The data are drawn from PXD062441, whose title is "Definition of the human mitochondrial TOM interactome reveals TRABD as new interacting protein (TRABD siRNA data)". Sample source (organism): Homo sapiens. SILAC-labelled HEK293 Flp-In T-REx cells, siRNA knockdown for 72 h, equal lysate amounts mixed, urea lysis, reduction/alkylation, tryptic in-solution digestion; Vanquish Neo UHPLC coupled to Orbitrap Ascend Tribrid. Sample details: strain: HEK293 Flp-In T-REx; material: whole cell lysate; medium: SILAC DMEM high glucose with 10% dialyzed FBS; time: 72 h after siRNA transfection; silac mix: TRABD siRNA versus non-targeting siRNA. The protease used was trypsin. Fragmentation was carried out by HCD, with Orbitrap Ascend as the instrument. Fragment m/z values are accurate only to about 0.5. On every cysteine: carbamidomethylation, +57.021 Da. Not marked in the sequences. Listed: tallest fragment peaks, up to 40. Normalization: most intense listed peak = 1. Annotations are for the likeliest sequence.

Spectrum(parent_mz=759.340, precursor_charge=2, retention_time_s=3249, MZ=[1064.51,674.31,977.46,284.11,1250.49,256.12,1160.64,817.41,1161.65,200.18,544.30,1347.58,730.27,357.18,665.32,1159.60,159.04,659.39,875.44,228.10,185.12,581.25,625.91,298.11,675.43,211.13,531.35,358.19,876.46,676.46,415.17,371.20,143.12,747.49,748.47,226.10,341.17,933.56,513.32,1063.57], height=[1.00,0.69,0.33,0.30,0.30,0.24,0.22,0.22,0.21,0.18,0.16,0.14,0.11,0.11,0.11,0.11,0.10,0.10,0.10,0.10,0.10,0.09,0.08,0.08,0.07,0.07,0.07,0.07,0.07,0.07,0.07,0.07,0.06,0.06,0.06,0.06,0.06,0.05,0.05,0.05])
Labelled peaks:
  1064.51 y9
  674.31 y11 2+
  977.46 y8
  1250.49 y10
  817.41 y7
  544.30 y4
  1347.58 y11
  730.27 y6
  665.32 y11-H2O 2+
  159.04 immonium W
  659.39 y5
  185.12 y1
  625.91 y10 2+
  298.11 y2-H2O
  415.17 y3
  143.12 a2
  513.32 a5
ID: GLPWSCSADEVMR[Label:13C(6)15N(4)]
ID confidence: 99%
Mods: a heavy SILAC label on R13 | Calculated mass: 1516.6678 Da | Cleavages seen: 10 of 12 | Precursor neutral mass: 1516.665 Da